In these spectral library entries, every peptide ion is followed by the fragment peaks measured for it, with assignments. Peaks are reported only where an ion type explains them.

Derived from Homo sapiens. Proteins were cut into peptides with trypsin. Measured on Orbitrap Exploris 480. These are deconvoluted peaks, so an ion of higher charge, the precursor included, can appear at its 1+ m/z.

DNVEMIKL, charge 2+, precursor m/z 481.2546
    114.091|109 y1-18
    202.083|118 a2
    212.067|285 b2-18
    230.078|409 b2
    260.197|931 y2
    373.281|227 y3
    504.322|1000 y4
    732.433|694 y6
    846.474|129 y7
Estimated probability: 0.98